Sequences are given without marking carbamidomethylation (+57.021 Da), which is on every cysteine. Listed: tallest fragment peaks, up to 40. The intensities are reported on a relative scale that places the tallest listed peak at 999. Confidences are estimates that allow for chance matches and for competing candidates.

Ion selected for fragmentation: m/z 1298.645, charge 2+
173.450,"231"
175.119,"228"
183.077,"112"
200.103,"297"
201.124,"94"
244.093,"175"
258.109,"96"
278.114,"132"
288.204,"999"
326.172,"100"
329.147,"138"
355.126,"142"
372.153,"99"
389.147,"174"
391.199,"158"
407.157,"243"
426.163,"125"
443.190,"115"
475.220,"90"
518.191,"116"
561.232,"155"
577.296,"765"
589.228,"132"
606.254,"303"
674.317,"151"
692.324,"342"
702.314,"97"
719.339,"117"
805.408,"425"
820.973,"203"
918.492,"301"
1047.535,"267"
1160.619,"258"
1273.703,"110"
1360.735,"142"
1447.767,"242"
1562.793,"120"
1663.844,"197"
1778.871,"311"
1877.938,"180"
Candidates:
- AQENYLVDTDSSLLEIIDSSDLR (prob. 90%)
Modified residues: none
Chemical formula: C110H178N28O44
Calculated monoisotopic mass: 2595.2552 Da
Matched intensity: 88%
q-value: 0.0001
Protein match: Efflux transporter, RND family, MFP subunit (HMPREF0397_1343, D5RDQ8)
Neutral mass: 2595.275 Da
Fragment ions:
173.450,"231" (?)
175.119,"228" (y1)
183.077,"112" (b2-NH3)
200.103,"297" (b2)
201.124,"94" (int. SL)
244.093,"175" (int. EN)
258.109,"96" (int. QE)
278.114,"132" (int. NY)
288.204,"999" (y2)
326.172,"100" (?)
329.147,"138" (b3)
355.126,"142" (?)
372.153,"99" (int. QEN)
389.147,"174" (int. ENY-H2O)
391.199,"158" (int. NYL)
407.157,"243" (int. ENY)
426.163,"125" (b4-NH3)
443.190,"115" (b4)
475.220,"90" (?)
518.191,"116" (?)
561.232,"155" (?)
577.296,"765" (y5)
589.228,"132" (b5-NH3)
606.254,"303" (b5)
674.317,"151" (y6-H2O)
692.324,"342" (y6)
702.314,"97" (b6-NH3)
719.339,"117" (b6)
805.408,"425" (y7)
820.973,"203" (?)
918.492,"301" (y8)
1047.535,"267" (y9)
1160.619,"258" (y10)
1273.703,"110" (y11)
1360.735,"142" (y12)
1447.767,"242" (y13)
1562.793,"120" (y14)
1663.844,"197" (y15)
1778.871,"311" (y16)
1877.938,"180" (y17)

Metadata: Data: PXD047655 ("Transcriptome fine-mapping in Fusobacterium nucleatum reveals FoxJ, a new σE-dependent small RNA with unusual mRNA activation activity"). The sample derives from Fusobacterium nucleatum subsp. nucleatum ATCC 23726. The sample: strain: ATCC 23726; material: cells; genome: NZ_CP028109.1. Digestion of the proteins employed trypsin. Precursors were fragmented using HCD; instrument: Orbitrap Fusion.